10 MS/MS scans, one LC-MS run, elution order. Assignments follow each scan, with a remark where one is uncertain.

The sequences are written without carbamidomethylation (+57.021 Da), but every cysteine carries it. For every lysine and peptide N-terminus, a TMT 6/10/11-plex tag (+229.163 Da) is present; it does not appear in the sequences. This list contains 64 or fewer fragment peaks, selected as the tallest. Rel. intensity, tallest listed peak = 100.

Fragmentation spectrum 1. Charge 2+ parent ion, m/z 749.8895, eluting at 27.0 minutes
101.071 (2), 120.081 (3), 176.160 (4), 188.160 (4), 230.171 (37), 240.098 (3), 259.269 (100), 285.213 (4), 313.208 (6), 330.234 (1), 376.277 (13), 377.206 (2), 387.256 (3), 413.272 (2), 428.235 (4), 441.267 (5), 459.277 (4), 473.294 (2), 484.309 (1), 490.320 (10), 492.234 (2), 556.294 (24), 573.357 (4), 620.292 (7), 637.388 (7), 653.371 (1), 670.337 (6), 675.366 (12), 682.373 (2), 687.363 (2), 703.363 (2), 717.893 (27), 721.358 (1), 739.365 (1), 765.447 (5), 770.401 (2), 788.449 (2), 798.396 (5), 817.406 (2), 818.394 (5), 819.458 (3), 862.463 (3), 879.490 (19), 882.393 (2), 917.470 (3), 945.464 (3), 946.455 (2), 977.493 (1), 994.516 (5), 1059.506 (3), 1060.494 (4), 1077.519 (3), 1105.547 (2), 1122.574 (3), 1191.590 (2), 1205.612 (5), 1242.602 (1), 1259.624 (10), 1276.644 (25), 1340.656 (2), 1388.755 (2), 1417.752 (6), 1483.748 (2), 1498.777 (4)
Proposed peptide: M[+15.9949]QN[+0.9840]NQFNK
Est. probability: 0.99
Theoretical neutral mass: 1497.7652 Da
Error: -0.5 ppm
Protein: Isoform Beta of Translation initiation factor IF-2 (infB, P17889-2)
Species: Bacillus subtilis
Observed mass: 1497.764 Da
Residues whose order the peaks leave open: none
What each peak is: 376.277 -> y1, 490.320 -> y2, 637.388 -> y3, 765.447 -> y4, 879.490 -> y5, 994.516 -> y6, 1122.574 -> y7, 377.206 -> b1, 620.292 -> b3, 473.294 -> y2-NH3, 862.463 -> y5-NH3, 977.493 -> y6-NH3, 1105.547 -> y7-NH3, 441.267 -> b2-CH4SO, 556.294 -> b3-CH4SO, 670.337 -> b4-CH4SO, 798.396 -> b5-CH4SO, 945.464 -> b6-CH4SO, 1059.506 -> b7-CH4SO, 717.893 -> precursor-CH4SO²⁺, 1498.777 -> precursor, 101.071 -> imm(Q), 120.081 -> imm(F), 230.171 -> tag ion

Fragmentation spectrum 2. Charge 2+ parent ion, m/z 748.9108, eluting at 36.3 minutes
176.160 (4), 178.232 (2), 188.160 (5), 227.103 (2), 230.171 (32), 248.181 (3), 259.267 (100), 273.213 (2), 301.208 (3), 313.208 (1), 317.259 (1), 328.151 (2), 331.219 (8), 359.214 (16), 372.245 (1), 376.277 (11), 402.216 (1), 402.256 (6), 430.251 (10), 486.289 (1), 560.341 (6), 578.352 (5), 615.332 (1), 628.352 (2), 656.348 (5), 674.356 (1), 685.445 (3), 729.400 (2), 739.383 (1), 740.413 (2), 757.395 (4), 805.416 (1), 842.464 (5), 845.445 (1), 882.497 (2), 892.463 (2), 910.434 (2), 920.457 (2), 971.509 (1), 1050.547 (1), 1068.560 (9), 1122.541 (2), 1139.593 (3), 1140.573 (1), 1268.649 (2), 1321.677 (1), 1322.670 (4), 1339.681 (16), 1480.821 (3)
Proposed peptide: AANEGATFEK as its M+1 isotope
Est. probability: 0.65
Observed mass: 1495.807 Da (M+1 peak)
What each peak is: 376.277 -> y1, 301.208 -> b1, 372.245 -> b2, 486.289 -> b3, 615.332 -> b4, 273.213 -> a1, 230.171 -> tag ion

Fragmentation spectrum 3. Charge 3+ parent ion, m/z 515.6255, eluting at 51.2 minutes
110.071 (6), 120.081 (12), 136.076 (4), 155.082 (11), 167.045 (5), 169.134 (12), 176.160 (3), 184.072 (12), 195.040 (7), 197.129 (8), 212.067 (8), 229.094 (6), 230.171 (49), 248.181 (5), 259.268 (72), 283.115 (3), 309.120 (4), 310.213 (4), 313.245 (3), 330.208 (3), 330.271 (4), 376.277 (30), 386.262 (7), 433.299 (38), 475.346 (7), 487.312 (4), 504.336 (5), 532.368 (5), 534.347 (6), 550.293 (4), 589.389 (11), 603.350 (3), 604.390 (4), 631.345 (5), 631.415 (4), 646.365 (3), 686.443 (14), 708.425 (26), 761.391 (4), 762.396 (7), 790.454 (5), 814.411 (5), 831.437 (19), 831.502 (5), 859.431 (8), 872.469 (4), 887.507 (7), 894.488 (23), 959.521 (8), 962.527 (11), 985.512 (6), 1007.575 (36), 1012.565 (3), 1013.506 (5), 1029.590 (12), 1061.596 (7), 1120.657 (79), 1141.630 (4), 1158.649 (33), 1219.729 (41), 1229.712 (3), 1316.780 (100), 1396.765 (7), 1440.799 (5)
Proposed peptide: SLTDDTFTGK as its M+2 isotope
Est. probability: 0.60
Observed mass: 1543.855 Da (M+2 peak)
What each peak is: 376.277 -> y1, 433.299 -> y2, 534.347 -> y3, 646.365 -> b4, 761.391 -> b5, 120.081 -> imm(F), 230.171 -> tag ion, 762.396 -> b5 13C

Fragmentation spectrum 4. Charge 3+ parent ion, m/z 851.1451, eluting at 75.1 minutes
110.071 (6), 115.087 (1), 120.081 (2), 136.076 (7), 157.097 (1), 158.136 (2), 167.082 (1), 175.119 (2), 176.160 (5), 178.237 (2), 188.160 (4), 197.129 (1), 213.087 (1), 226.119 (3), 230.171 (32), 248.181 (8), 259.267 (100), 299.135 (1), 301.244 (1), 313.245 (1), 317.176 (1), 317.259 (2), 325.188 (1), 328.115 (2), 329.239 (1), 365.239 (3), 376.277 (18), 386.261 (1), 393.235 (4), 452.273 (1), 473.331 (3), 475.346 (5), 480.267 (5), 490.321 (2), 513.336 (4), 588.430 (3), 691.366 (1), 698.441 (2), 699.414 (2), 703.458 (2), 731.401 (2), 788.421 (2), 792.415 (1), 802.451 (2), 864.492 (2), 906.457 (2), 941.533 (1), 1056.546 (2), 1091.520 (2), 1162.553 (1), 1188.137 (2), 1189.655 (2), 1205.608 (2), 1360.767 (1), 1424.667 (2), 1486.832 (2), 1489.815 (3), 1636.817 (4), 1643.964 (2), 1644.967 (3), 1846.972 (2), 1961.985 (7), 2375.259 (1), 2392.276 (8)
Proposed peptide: YSPNTNPKELEDDIVK as its M+2 isotope
Est. probability: 0.99
Theoretical neutral mass: 2548.3993 Da
Protein: Glutathione peroxidase homolog BsaA (bsaA, P52035)
Species: Bacillus subtilis
Observed mass: 2550.413 Da (M+2 peak)
Residues whose order the peaks leave open: P3-N4, P7-K8, L10-D12
What each peak is: 376.277 -> y1, 475.346 -> y2, 588.430 -> y3, 703.458 -> y4, 1189.655 -> y8, 1643.964 -> y10, 393.235 -> b1, 480.267 -> b2, 691.366 -> b4, 792.415 -> b5, 906.457 -> b6, 1360.767 -> b8, 1489.815 -> b9, 1846.972 -> b12, 1961.985 -> b13, 365.239 -> a1, 452.273 -> a2, 299.135 -> internal SPN, 136.076 -> imm(Y), 230.171 -> tag ion, 1644.967 -> y10 13C

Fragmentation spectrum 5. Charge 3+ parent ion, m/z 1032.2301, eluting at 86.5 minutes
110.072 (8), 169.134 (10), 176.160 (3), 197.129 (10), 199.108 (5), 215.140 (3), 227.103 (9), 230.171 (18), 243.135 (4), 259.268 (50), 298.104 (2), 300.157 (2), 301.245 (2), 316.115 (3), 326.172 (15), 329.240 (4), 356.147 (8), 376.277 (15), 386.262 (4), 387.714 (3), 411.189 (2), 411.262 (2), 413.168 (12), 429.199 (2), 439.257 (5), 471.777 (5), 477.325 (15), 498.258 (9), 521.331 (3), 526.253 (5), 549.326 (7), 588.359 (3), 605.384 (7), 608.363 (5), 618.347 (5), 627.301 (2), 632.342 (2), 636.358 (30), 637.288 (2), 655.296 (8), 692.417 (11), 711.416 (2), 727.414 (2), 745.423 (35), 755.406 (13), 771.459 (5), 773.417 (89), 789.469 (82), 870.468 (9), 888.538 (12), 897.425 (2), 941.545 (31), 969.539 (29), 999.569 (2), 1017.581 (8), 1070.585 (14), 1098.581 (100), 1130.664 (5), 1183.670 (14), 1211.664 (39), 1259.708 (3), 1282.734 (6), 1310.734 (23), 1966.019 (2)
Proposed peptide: VGYSHPVEIVPEEGIEIEVPSQTK
Est. probability: 0.99
Theoretical neutral mass: 3093.6640 Da
Error: +1.5 ppm
Protein: Large ribosomal subunit protein uL6 (rplF, P46898)
Species: Bacillus subtilis
Observed mass: 3093.668 Da
Termini: one end was not made by the enzyme
Residues whose order the peaks leave open: P11-I15
What each peak is: 376.277 -> y1, 477.325 -> y2, 605.384 -> y3, 692.417 -> y4, 789.469 -> y5, 888.538 -> y6, 1017.581 -> y7, 1130.664 -> y8, 1259.708 -> y9, 329.240 -> b1, 386.262 -> b2, 549.326 -> b3, 636.358 -> b4, 773.417 -> b5, 870.468 -> b6, 969.539 -> b7, 1098.581 -> b8, 1211.664 -> b9, 1310.734 -> b10, 588.359 -> y3-NH3, 771.459 -> y5-H2O, 999.569 -> y7-H2O, 618.347 -> b4-H2O, 755.406 -> b5-H2O, 301.245 -> a1, 521.331 -> a3, 608.363 -> a4, 745.423 -> a5, 941.545 -> a7, 1070.585 -> a8, 1183.670 -> a9, 1282.734 -> a10, 169.134 -> internal PV-CO, 197.129 -> internal PV, 199.108 -> internal PE-CO, 215.140 -> internal EI-CO, 227.103 -> internal PE, 243.135 -> internal EI, 298.104 -> internal EEG-H2O, 300.157 -> internal EGI, 316.115 -> internal EEG, 326.172 -> internal PVE, 356.147 -> internal PEE, 413.168 -> internal PEEG, 429.199 -> internal EEGI, 439.257 -> internal PVEI, 526.253 -> internal PEEGI, 655.296 -> internal PEEGIE, 110.072 -> imm(H), 230.171 -> tag ion

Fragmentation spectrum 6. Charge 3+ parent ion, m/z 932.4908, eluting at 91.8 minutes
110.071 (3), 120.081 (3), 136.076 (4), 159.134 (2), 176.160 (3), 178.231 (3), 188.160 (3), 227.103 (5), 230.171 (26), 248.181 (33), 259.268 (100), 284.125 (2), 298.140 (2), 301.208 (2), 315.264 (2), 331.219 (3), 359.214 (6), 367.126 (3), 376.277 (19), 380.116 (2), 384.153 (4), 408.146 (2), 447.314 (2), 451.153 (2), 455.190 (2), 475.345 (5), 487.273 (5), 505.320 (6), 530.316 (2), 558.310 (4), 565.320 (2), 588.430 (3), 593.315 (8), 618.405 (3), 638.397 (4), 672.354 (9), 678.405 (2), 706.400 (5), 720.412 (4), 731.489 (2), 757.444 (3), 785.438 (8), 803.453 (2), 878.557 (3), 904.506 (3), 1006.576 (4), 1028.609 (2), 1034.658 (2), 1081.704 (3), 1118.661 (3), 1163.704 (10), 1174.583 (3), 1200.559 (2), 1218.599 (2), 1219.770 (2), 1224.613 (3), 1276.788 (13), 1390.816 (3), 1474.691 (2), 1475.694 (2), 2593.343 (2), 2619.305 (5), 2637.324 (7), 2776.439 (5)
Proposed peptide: EQANLFYEYEDERFLIEK as its M+1 isotope
Est. probability: 0.90
Theoretical neutral mass: 2793.4267 Da
Protein: Putative cysteine ligase BshC (bshC, P55342)
Species: Bacillus subtilis
Observed mass: 2794.451 Da (M+1 peak)
Residues whose order the peaks leave open: F6-E8, Y9-D11
What each peak is: 376.277 -> y1, 505.320 -> y2, 618.405 -> y3, 731.489 -> y4, 878.557 -> y5, 1034.658 -> y6, 1163.704 -> y7, 359.214 -> b1, 487.273 -> b2, 558.310 -> b3, 672.354 -> b4, 785.438 -> b5, 1224.613 -> b8, 331.219 -> a1, 530.316 -> a3, 757.444 -> a5, 120.081 -> imm(F), 136.076 -> imm(Y), 230.171 -> tag ion

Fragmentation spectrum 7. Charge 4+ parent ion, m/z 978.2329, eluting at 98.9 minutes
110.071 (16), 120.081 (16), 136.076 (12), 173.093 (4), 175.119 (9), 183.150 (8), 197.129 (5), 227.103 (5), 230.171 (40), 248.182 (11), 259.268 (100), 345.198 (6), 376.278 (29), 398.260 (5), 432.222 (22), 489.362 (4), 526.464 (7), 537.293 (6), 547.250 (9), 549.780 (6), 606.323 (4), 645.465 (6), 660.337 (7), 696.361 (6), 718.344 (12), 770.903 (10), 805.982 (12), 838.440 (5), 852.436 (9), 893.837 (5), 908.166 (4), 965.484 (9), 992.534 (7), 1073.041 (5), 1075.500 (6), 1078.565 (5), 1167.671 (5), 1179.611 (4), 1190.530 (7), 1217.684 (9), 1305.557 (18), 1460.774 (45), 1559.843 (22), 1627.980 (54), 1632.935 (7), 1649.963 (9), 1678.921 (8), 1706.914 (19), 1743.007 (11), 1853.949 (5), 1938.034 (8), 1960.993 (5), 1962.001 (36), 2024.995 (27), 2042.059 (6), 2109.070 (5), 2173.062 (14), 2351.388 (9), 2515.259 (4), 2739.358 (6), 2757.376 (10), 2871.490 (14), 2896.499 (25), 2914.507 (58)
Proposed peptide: ETGEVKDQDVFM[+15.9949]GDFPIMTDTGTFIIN[+0.9840]GAER as its M+1 isotope
Est. probability: 0.85
Theoretical neutral mass: 3907.8902 Da
Protein: DNA-directed RNA polymerase subunit beta (rpoB, P37870)
Species: Bacillus subtilis
Observed mass: 3908.902 Da (M+1 peak)
Residues whose order the peaks leave open: E1-D7, Q8-D9, G13-F15, P16-D20, G22-I25, G28-E30
What each peak is: 175.119 -> y1, 432.222 -> y4, 547.250 -> y5, 660.337 -> y6, 1078.565 -> y10, 1179.611 -> y11, 1217.684 -> b7, 1460.774 -> b9, 1559.843 -> b10, 1706.914 -> b11, 1853.949 -> b12, 2173.062 -> b15, 1962.001 -> b14-CH4SO, 2109.070 -> b15-CH4SO, 1678.921 -> a11, 120.081 -> imm(F), 230.171 -> tag ion

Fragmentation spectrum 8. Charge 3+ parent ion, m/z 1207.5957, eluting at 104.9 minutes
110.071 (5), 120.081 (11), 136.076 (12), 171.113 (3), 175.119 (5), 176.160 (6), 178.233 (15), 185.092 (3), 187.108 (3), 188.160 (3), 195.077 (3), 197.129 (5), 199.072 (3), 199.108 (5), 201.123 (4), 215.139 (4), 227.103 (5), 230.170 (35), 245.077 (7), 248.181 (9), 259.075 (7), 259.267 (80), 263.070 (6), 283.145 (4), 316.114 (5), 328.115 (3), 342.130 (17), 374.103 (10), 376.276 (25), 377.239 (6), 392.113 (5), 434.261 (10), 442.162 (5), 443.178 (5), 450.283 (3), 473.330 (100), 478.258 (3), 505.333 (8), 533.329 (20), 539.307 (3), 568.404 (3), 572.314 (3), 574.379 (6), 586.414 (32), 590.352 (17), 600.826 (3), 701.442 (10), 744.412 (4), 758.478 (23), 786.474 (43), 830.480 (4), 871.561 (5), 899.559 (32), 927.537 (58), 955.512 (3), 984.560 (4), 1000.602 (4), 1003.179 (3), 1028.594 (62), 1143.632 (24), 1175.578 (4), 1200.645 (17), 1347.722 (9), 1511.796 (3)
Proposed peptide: FGVGPVIEN[+0.9840]GFYYDVEM[+15.9949]DEAITPEDLPK as its M+1 isotope
Est. probability: 0.90
Theoretical neutral mass: 3618.7733 Da
Protein: Threonine--tRNA ligase 1 (thrS, P18255)
Species: Bacillus subtilis
Observed mass: 3619.765 Da (M+1 peak)
Residues whose order the peaks leave open: P5-V6, Y12-T22
What each peak is: 376.276 -> y1, 473.330 -> y2, 586.414 -> y3, 701.442 -> y4, 830.480 -> y5, 927.537 -> y6, 377.239 -> b1, 434.261 -> b2, 533.329 -> b3, 590.352 -> b4, 786.474 -> b6, 899.559 -> b7, 1028.594 -> b8, 1143.632 -> b9, 1200.645 -> b10, 1347.722 -> b11, 568.404 -> y3-H2O, 505.333 -> a3, 758.478 -> a6, 871.561 -> a7, 1000.602 -> a8, 171.113 -> internal TP-CO, 197.129 -> internal PV, 199.108 -> internal TP, 215.139 -> internal IT, 227.103 -> internal PE, 245.077 -> internal EN[+0.9840], 263.070 -> internal M[+15.9949]D, 316.114 -> internal DEA, 342.130 -> internal PED, 374.103 -> internal EM[+15.9949]D-H2O, 392.113 -> internal EM[+15.9949]D, 442.162 -> internal YYD, 443.178 -> internal TPED, 120.081 -> imm(F), 136.076 -> imm(Y), 230.170 -> tag ion

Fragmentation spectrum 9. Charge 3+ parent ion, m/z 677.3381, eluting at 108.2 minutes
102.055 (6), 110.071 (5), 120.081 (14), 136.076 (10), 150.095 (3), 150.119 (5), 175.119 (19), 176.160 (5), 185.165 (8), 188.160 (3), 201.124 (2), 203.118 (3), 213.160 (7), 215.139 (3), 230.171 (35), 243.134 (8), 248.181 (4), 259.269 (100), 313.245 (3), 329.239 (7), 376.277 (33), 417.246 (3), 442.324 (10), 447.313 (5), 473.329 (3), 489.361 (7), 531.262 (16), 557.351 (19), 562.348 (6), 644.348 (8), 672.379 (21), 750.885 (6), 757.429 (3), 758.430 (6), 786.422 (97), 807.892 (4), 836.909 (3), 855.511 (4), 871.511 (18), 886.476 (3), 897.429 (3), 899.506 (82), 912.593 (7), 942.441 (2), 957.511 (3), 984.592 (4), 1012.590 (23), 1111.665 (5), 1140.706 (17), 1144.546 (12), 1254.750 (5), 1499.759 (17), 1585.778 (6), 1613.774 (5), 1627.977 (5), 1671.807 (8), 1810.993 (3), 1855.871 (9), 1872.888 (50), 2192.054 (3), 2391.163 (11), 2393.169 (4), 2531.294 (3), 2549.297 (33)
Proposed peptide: EGDILEAFVMQEIER with a sodium ion in place of a proton (+21.982 Da) (unlocalised)
Est. probability: 0.40
Observed mass: 2028.992 Da
What each peak is: 175.119 -> y1, 417.246 -> y3, 1144.546 -> y9, 1499.759 -> y12, 807.892 -> y13²⁺, 1671.807 -> y14, 531.262 -> b3, 644.348 -> b4, 757.429 -> b5, 886.476 -> b6, 957.511 -> b7, 1613.774 -> b12, 1585.778 -> a12, 102.055 -> imm(E), 120.081 -> imm(F), 230.171 -> tag ion

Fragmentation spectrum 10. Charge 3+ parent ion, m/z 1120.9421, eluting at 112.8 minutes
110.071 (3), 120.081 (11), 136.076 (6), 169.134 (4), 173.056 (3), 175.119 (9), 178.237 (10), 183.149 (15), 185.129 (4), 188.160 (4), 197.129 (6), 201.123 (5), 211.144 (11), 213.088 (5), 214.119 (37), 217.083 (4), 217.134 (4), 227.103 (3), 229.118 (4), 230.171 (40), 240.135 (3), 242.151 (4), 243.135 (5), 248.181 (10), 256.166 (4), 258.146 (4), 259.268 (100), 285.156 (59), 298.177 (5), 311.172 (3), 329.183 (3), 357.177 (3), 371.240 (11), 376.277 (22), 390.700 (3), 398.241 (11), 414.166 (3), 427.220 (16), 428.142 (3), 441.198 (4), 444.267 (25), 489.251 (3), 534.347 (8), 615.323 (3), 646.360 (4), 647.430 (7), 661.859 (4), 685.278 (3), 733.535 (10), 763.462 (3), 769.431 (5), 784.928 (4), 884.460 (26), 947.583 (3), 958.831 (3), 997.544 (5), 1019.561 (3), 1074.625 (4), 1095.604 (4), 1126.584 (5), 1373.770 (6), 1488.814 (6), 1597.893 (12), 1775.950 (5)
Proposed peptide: VDPIDDIETINLELILADM[+15.9949]ETVEKR as its M+2 isotope
Est. probability: 0.80
Close rivals: VDPIDDIETIN[+0.9840]LELILADM[+15.9949]ETVEKR as its M+1 isotope 0.05
The 1 Da shift has two readings: isotope or deamidation.
Protein: Ribosome-binding ATPase YchF (ychF, P37518)
Species: Bacillus subtilis
Observed mass: 3359.804 Da (M+2 peak)
What each peak is for the leading candidate: 175.119 -> y1, 444.267 -> b2, 769.431 -> b5, 884.460 -> b6, 997.544 -> b7, 1126.584 -> b8, 230.171 -> tag ion

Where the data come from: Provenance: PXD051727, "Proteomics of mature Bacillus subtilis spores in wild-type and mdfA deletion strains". The biological material was derived from Bacillus subtilis PY79. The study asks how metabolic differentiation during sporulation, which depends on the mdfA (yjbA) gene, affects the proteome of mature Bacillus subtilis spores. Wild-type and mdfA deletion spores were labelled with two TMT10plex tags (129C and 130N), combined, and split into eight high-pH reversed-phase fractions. Sample details: strain: PY79; material: mature spores; extract: high pH reversed-phase peptide fraction; fraction: 3. Digestion enzyme: trypsin. The instrument used was Orbitrap Fusion.